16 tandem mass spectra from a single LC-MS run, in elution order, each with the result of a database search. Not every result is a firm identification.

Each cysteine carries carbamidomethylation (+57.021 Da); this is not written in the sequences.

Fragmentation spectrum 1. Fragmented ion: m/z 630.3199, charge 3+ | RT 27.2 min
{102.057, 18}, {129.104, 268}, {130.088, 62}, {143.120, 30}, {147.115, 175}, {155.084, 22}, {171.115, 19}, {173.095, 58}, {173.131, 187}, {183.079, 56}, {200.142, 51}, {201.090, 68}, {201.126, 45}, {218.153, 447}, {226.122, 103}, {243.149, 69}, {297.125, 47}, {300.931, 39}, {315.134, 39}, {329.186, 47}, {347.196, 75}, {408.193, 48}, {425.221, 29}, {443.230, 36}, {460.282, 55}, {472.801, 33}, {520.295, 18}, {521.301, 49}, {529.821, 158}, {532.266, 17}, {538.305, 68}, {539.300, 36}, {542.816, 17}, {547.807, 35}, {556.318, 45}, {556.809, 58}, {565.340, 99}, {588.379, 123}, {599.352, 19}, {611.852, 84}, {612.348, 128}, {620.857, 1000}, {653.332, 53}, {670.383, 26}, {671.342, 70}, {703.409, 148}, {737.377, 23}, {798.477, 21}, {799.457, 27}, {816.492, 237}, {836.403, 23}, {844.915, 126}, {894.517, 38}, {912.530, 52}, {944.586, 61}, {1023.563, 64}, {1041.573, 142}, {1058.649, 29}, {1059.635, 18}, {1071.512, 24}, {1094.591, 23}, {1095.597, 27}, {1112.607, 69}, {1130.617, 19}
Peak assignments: no ion series assigned
Top hit: no reliable match

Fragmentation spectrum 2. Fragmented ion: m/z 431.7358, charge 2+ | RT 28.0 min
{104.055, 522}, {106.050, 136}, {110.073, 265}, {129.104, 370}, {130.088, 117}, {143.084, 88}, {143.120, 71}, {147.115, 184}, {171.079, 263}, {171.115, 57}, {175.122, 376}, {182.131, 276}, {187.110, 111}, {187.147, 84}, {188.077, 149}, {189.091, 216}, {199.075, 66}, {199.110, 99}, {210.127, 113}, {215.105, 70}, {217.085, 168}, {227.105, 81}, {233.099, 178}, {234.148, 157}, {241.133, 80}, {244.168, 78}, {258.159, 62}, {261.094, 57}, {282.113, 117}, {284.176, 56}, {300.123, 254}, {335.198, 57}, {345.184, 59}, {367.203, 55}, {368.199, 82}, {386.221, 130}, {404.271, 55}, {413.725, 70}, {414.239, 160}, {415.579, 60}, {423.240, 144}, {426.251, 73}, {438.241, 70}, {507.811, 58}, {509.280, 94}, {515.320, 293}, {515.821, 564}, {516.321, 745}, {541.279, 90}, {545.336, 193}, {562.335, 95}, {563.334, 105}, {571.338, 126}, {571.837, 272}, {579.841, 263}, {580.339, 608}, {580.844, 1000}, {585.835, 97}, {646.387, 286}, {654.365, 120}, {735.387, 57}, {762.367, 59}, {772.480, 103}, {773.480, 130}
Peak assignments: {"y1-H2O+": 129.104, "y6+": 646.387, "b3-H2O+": 300.123, "a2+": 189.091, "y5+": 545.336, "y1+": 147.115, "b2+": 217.085, "y1-NH3+": 130.088, "y2-NH3+": 187.110, "b2-H2O+": 199.075}
Top hit: ESTVEIGK (75%)

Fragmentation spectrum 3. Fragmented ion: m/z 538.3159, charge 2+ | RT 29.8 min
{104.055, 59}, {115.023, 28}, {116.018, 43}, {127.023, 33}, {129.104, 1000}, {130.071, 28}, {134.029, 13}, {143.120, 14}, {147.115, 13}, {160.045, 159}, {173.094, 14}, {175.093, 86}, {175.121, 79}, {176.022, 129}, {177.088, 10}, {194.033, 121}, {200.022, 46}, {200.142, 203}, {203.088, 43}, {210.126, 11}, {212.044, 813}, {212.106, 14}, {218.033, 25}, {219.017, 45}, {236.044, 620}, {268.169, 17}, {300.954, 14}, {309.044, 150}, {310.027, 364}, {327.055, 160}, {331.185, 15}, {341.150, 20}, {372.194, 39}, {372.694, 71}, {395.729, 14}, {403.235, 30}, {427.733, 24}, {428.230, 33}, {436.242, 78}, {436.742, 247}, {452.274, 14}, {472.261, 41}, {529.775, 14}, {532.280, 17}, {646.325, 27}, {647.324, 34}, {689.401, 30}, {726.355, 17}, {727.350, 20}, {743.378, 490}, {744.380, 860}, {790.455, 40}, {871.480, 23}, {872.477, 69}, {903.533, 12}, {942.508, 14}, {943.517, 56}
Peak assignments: no ion series assigned
Top hit: unassigned

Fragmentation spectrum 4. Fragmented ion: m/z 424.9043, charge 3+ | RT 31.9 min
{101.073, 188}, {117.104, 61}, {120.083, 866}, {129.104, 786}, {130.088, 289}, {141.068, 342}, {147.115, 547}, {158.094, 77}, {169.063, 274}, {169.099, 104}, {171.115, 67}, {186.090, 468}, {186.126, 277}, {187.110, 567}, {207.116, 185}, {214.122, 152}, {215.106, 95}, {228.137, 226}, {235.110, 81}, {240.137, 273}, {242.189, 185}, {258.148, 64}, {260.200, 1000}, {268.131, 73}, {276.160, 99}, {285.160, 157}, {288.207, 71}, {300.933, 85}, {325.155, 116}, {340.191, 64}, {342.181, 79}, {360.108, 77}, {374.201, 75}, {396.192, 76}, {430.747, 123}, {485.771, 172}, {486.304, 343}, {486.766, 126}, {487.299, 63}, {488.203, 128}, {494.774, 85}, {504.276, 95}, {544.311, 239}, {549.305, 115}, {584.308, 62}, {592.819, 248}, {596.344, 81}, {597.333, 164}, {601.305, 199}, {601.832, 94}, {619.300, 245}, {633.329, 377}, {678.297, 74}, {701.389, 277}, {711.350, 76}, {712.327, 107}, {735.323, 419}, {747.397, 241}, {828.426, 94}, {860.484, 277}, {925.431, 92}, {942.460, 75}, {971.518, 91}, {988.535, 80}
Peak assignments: {"y2+": 260.200, "y1-H2O+": 129.104, "y1+": 147.115, "b2+": 186.090, "y1-NH3+": 130.088, "y7+": 860.484, "b2-NH3+": 169.063, "y10-NH3++": 592.819, "y5+": 619.300, "y6+": 747.397, "y9++": 544.311, "imm Q": 101.073, "y2-H2O+": 242.189, "y8-H2O++": 485.771, "b3+": 285.160, "int KDED": 488.203, "y7++": 430.747, "y4+": 504.276, "y8-NH3+": 971.518, "y8++": 494.774, "y8+": 988.535, "int NVQ": 342.181, "int DED": 360.108, "a2+": 158.094, "b4-NH3+": 396.192, "y6++": 374.201, "b3-NH3+": 268.131}
Top hit: ANVQIKDEDLK (99%)
Formula: C54H93N15O20
Calculated mass: 1271.6721 Da
Taxon: Carnobacterium maltaromaticum

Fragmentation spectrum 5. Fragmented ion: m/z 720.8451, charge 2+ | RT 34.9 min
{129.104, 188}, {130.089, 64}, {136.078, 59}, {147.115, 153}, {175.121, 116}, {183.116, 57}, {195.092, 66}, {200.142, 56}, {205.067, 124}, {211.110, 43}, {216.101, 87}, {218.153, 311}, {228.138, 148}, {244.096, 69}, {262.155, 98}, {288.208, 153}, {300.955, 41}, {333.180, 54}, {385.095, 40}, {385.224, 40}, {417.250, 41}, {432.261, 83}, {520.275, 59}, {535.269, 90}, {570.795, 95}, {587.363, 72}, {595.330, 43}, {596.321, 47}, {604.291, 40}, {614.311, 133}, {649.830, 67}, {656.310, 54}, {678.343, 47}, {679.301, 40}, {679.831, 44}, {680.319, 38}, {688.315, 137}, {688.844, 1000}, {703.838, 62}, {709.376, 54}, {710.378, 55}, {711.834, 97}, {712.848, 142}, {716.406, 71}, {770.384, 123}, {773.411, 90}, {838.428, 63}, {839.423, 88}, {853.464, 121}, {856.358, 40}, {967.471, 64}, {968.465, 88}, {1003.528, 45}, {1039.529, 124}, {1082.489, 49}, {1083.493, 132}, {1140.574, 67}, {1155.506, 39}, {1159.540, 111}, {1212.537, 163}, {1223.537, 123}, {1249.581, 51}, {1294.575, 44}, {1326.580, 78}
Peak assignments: {"parent-CH4SO++": 688.844, "y2+": 218.153, "y1-H2O+": 129.104, "y1+": 147.115, "b11+": 1223.537, "b11-CH4SO+": 1159.540, "parent-H2O++": 711.834, "b7+": 773.411, "y1-NH3+": 130.089, "y2-H2O+": 200.142, "y3+": 333.180, "b12+": 1294.575, "b3+": 385.224}
Top hit: LRDMTGVGM[Oxidation]MDAK (55%); alternatively LRDMTGVGMM[Oxidation]DAK (30%)
Localization is not certain.
Likely interfering peptide: INEDEENYGISR (2+), giving y1+ 175.121, b2+ 228.138, y2+ 262.155, y4+ 432.261, y5+ 595.330, y6+ 709.376, y9+ 1082.489

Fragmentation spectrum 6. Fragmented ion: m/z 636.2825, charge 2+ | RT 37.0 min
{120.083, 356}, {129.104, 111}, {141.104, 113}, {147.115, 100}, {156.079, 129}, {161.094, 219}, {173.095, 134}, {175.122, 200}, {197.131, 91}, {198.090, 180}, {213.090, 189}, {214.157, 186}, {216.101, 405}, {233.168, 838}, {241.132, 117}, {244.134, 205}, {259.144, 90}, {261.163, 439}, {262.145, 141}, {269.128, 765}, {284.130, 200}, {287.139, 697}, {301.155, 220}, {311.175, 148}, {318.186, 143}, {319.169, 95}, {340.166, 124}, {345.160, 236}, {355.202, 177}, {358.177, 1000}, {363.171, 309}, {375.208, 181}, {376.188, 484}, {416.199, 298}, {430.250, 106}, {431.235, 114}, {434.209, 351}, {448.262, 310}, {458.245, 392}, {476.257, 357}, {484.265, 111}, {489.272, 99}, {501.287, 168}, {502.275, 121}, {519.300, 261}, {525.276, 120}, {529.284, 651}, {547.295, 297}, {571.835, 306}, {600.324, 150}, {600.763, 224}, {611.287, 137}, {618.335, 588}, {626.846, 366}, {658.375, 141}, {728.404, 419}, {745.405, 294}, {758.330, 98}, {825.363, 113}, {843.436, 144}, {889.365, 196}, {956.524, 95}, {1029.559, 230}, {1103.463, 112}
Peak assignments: {"y10++": 600.763, "b3+": 284.130, "y1+": 175.122, "y7+": 889.365, "y5+": 611.287, "y7-CH4SO+": 825.363, "a2+": 141.104, "y9+": 1103.463, "y6+": 758.330}
Top hit: APDVMM[Oxidation]SAYDR (70%); alternatively APDVM[Oxidation]MSAYDR (20%)
Localization is not certain.

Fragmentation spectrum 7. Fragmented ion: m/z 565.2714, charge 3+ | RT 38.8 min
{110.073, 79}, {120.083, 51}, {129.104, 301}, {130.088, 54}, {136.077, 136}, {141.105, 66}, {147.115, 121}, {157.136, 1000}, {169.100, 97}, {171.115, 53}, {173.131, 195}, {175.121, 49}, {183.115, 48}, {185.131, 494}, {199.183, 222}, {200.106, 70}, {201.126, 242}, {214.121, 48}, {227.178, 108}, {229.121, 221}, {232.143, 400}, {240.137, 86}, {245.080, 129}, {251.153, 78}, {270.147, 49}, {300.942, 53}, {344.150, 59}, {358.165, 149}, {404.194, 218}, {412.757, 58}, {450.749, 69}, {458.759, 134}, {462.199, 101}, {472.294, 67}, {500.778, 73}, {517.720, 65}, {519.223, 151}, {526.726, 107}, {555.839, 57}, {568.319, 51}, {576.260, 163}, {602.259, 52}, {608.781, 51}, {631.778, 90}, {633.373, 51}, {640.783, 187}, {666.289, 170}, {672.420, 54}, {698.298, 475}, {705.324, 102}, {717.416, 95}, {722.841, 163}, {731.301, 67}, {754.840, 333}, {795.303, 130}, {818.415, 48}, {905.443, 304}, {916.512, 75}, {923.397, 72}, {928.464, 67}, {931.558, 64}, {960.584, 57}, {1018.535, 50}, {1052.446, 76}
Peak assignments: no ion series assigned
Top hit: not identified

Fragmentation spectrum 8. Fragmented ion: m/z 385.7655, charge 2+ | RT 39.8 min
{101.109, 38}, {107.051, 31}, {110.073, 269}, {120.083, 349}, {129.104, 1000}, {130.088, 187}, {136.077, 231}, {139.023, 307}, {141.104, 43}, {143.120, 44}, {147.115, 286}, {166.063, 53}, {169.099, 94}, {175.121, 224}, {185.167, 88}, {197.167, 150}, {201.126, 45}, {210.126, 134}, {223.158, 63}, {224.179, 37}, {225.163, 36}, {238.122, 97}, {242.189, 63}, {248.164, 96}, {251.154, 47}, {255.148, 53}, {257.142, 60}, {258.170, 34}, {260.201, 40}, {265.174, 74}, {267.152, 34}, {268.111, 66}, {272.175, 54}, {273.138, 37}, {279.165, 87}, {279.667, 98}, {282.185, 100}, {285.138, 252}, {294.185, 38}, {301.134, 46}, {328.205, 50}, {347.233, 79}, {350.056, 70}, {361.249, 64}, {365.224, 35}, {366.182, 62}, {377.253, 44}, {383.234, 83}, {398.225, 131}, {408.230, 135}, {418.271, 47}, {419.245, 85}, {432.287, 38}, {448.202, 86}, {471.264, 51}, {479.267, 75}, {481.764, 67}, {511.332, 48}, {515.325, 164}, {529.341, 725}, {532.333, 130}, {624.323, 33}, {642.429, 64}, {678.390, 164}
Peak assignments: {"y1-H2O+": 129.104, "y1+": 147.115, "y1-NH3+": 130.088, "y3+": 361.249, "y6+": 642.429, "y2-H2O+": 242.189, "b5+": 511.332, "parent-NH3++": 377.253, "y2+": 260.201, "a1+": 101.109}
Top hit: KAPLTLK (55%)

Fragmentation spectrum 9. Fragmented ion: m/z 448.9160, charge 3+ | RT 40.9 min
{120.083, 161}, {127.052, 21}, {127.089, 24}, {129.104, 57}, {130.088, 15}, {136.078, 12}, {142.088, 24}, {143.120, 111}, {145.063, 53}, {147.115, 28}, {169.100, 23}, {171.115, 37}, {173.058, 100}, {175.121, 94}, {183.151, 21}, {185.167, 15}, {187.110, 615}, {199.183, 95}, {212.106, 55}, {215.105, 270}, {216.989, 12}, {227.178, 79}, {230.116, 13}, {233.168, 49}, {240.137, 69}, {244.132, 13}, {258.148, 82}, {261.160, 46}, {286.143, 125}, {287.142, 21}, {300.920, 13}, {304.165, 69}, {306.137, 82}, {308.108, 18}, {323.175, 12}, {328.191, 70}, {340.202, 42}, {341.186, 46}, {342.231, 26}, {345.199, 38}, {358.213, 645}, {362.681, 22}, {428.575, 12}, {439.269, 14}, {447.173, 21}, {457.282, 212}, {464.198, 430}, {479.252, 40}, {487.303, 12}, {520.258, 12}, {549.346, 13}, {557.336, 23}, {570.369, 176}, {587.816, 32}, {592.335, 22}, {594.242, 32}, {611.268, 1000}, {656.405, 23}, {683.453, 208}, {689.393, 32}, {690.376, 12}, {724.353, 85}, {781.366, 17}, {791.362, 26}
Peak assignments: no ion series assigned
Top hit: no confident match

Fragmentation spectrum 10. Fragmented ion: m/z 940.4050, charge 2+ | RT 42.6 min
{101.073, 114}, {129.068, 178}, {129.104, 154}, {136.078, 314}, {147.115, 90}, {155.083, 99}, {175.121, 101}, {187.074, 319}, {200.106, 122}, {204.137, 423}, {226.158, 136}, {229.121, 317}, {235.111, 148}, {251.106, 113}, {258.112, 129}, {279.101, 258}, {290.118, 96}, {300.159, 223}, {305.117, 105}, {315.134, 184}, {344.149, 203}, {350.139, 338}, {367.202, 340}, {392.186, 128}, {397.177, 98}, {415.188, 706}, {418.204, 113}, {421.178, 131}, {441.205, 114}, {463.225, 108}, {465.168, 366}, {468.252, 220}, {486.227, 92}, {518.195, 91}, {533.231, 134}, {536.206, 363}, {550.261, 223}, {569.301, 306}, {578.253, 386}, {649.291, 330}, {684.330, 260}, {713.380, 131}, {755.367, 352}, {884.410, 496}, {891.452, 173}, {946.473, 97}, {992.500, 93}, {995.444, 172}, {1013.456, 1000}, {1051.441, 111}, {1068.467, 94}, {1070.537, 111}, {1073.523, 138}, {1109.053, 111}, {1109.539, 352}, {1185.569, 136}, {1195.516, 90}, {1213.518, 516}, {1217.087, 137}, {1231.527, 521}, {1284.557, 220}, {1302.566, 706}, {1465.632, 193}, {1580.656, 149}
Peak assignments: no ion series assigned
Top hit: unassigned

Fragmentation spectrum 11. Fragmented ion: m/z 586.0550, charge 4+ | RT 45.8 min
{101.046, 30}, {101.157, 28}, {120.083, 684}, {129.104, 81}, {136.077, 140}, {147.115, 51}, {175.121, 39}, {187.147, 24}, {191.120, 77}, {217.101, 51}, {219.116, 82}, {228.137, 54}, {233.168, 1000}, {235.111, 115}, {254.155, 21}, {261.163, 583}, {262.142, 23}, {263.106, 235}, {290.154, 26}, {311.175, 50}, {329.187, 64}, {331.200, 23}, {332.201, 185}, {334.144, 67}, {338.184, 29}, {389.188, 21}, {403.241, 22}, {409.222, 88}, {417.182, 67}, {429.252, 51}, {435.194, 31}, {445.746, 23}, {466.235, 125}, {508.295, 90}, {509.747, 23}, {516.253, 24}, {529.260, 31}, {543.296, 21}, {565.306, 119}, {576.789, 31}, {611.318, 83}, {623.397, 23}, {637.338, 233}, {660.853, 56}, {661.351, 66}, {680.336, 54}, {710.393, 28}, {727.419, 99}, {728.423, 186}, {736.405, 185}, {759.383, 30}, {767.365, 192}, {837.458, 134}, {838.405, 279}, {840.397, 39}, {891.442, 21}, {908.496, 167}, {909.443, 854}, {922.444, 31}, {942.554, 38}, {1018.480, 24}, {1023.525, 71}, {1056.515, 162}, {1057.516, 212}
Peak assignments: {"y2+": 261.163, "y3+": 332.201, "imm Y": 136.077, "b10++": 611.318, "y1-H2O+": 129.104, "b11++ isotope": 661.351, "b11++": 660.853, "y4+": 429.252, "y1+": 147.115, "y8+": 922.444, "b12++": 710.393, "b15-NH3++": 891.442, "y5+": 543.296}
Top hit: LKQEDDHLIEVVYSENPANK (90%)
Formula: C102H161N27O36
Calculated mass: 2340.1598 Da
Taxon: Carnobacterium maltaromaticum
Likely interfering peptide: FDATVEVAYR (2+), giving y1+ 175.121, b2+ 263.106, b3+ 334.144, y2+ 338.184, b4+ 435.194, y4+ 508.295, y5+ 637.338, y6+ 736.405, y7+ 837.458, y8+ 908.496, y9+ 1023.525

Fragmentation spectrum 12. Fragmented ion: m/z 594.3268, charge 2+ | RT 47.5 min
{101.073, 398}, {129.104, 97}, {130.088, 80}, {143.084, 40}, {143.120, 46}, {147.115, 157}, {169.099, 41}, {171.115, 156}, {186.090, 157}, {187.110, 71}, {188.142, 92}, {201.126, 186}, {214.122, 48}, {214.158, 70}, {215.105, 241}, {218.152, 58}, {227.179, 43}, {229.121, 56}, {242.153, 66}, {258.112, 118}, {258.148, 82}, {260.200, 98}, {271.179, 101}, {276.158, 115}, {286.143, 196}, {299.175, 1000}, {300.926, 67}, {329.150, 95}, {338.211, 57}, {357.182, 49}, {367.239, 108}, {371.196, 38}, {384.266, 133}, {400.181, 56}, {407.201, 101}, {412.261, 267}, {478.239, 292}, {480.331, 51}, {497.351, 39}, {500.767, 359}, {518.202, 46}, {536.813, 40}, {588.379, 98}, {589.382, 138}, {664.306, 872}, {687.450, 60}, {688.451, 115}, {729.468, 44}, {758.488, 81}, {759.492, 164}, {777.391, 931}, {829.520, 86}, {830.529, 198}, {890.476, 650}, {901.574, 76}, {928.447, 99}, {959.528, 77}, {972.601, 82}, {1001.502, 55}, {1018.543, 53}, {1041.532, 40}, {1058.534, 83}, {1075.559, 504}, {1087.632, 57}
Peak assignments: no ion series assigned
Top hit: no confident match

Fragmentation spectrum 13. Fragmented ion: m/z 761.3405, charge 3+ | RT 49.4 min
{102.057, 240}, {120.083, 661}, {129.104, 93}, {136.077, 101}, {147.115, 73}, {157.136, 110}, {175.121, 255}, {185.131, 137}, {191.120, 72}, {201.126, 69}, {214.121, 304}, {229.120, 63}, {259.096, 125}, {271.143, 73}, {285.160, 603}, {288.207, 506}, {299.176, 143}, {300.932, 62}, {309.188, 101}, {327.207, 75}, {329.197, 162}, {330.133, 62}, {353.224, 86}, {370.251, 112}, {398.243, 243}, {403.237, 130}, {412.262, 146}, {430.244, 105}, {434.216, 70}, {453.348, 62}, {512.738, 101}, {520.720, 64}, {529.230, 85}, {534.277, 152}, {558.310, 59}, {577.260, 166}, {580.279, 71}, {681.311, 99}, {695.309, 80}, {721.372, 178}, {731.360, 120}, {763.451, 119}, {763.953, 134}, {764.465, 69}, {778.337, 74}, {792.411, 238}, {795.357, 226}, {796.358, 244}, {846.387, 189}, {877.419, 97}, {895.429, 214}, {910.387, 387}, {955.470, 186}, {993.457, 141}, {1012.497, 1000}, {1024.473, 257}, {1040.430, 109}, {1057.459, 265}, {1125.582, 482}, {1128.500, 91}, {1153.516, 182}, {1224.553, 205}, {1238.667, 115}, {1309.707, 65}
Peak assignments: no ion series assigned
Top hit: unassigned

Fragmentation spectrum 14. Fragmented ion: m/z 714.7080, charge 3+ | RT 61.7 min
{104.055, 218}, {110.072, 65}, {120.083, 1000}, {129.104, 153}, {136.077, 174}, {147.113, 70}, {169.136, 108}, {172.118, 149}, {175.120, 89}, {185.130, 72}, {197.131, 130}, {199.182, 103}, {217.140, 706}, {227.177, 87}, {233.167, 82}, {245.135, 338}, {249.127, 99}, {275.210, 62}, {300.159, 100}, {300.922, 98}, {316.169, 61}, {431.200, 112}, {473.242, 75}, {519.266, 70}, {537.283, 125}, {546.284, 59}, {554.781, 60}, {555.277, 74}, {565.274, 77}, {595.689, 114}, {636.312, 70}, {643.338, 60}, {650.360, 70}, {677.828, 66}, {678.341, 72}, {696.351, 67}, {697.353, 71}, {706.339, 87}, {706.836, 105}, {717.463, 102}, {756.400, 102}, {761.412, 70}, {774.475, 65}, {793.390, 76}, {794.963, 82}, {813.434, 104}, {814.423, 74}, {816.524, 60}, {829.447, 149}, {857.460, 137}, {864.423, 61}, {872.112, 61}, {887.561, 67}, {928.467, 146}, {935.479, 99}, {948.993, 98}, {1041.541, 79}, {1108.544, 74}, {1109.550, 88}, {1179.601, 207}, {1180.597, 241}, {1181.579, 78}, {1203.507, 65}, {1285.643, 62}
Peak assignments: {"imm F": 120.083, "imm Y": 136.077, "y7+": 928.467, "b8+": 857.460, "y4+": 537.283, "y6+": 813.434, "b7+": 756.400, "y1+": 175.120, "y8+": 1041.541, "int PFLD": 473.242, "y4-H2O+": 519.266, "int PFLDY": 636.312, "y5+": 650.360, "y10+": 1285.643, "y10++": 643.338}
Top hit: RISDVGQTPFLDYLFNTR (90%)
Formula: C97H148N26O29
Calculated mass: 2141.0906 Da
Taxon: Carnobacterium maltaromaticum

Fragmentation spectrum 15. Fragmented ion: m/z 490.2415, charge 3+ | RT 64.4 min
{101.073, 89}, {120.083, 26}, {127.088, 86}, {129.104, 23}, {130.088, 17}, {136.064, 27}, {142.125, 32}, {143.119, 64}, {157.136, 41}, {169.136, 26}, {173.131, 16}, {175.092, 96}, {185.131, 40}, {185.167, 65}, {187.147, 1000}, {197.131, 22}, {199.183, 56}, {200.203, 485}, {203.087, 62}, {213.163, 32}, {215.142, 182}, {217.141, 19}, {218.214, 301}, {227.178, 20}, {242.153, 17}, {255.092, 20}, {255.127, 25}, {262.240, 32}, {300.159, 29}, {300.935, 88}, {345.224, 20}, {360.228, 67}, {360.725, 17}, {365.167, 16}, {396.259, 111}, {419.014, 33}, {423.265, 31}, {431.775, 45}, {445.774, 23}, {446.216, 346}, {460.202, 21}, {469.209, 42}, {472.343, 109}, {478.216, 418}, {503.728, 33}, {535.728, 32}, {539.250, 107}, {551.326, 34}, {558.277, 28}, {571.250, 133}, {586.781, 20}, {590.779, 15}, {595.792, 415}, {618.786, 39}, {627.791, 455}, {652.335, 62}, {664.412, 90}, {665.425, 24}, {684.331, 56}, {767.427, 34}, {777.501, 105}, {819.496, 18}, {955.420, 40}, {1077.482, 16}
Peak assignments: no ion series assigned
Top hit: no peptide assigned

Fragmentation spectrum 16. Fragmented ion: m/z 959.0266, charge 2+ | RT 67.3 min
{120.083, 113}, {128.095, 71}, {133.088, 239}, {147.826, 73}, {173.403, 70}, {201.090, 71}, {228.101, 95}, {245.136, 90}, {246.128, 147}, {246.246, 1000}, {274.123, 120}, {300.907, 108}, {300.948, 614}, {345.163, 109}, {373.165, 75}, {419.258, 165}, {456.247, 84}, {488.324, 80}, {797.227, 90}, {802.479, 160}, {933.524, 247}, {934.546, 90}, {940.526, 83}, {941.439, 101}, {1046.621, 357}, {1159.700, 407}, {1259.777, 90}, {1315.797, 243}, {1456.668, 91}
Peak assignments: {"y10+": 1159.700, "y9+": 1046.621, "y8+": 933.524, "y12+": 1315.797, "y7+": 802.479, "a2+": 246.128, "b2+": 274.123, "b3+": 345.163, "y4+": 488.324}
Top hit: SWAEQGVLLMNTVLTVR (90%)
Formula: C85H141N23O25S
Calculated mass: 1916.0190 Da
Taxon: Carnobacterium maltaromaticum

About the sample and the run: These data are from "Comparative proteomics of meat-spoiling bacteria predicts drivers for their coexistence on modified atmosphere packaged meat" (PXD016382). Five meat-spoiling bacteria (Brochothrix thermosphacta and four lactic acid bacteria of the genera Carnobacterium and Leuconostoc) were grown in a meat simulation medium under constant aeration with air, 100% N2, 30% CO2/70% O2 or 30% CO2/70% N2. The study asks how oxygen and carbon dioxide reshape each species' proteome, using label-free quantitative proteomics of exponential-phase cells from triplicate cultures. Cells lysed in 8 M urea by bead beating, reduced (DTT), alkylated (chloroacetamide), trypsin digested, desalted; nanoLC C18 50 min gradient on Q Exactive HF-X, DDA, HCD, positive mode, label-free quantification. Conditions of this sample: material: bacterial cells; medium: meat simulation medium; time: exponential growth phase. The proteins were cleaved with trypsin. Instrument: Q Exactive HF-X, HCD.